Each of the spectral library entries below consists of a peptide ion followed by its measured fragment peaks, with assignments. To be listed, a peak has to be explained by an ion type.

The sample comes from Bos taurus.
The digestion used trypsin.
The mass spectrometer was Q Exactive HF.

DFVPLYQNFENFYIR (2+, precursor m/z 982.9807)
136.076/49 <Y immonium>
175.119/33 <y1>
235.107/82 <a2>
263.103/94 <b2>
288.202/12 <y2>
310.212/22 <internal VPL>
374.206/25 <internal PLY>
451.267/17 <y3>
502.266/15 <internal PLYQ>
598.333/12 <y4>
712.377/20 <y5>
802.398/74 <y12 2+>
841.420/27 <y6>
988.488/37 <y7>
1102.536/63 <y8>
1213.568/15 <y9-NH3>
1230.588/61 <y9>
1393.653/71 <y10>
1506.726/17 <y11>
1603.789/100 <y12>
Certainty: confident, 99%

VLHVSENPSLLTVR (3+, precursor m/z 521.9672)
110.071/38 <H immonium>
175.119/74 <y1>
185.165/15 <a2>
350.219/46 <b3>
375.235/63 <y3>
393.247/25 <y7 2+>
449.287/21 <b4>
473.240/16 <b9-H2O 2+>
488.320/100 <y4>
601.402/85 <y5>
665.359/17 <b6>
688.435/44 <y6>
762.381/13 <b7-NH3>
779.407/56 <b7>
785.482/26 <y7>
Certainty: confident, 99%

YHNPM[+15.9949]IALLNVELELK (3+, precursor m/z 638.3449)
136.076/100 <Y immonium>
147.113/72 <y1>
260.196/35 <y2>
330.133/31 <b5 2+>
415.174/28 <b3>
422.196/40 <b7 2+>
502.322/28 <y4>
631.370/51 <y5>
659.260/37 <b5>
730.426/27 <y6>
772.338/33 <b6>
843.377/52 <b7>
844.488/78 <y7>
956.463/52 <b8>
957.559/28 <y8>
1070.629/28 <y9>
Certainty: confident, 99%

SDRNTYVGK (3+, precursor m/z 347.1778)
72.081/51 <V immonium>
74.061/18 <y1 2+>
84.081/71 <K-NH3 immonium>
88.040/9 <D immonium>
112.087/9 <R-NH3 immonium>
129.103/82 <y1-H2O>
130.087/30 <y1-NH3>
136.076/100 <Y immonium>
147.113/76 <y1>
186.124/31 <y2-H2O>
204.135/100 <y2>
278.628/14 <b5-H2O 2+>
287.632/9 <b5 2+>
303.204/72 <y3>
359.170/8 <b3>
466.267/13 <y4>
473.208/15 <b4>
556.252/8 <b5-H2O>
574.257/21 <b5>
Certainty: confident, 99%